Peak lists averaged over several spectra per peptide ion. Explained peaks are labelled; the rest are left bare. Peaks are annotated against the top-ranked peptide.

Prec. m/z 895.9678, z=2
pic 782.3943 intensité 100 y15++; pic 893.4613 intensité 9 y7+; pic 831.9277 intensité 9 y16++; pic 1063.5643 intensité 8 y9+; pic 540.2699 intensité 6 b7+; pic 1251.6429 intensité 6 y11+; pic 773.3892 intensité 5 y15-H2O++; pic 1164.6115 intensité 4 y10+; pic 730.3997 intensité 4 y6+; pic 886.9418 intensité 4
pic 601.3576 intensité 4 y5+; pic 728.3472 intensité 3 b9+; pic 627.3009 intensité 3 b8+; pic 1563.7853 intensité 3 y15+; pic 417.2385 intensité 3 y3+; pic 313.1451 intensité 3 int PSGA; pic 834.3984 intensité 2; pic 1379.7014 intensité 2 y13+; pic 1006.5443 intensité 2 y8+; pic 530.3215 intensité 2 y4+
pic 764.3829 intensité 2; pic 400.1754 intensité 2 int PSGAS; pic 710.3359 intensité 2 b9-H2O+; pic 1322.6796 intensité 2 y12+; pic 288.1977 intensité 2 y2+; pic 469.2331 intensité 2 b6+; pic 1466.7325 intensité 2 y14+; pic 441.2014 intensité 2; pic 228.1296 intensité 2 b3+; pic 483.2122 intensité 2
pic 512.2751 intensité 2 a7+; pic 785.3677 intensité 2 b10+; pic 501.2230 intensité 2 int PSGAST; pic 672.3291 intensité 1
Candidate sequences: {"GAVPSGASTGIYEALELR": "very strong"}
Molecular formula: C78H127N21O27
Intensity explained: 94%
Backbone bonds with an ion: 15 of 17
From protein: Enolase 1 (ENO1, P26301)
Protein positions: 36-53
Organism: Zea mays
Stretches of unproven order: G1-A2, L17-R18

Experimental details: Species sampled: Zea mays. These are CID spectra.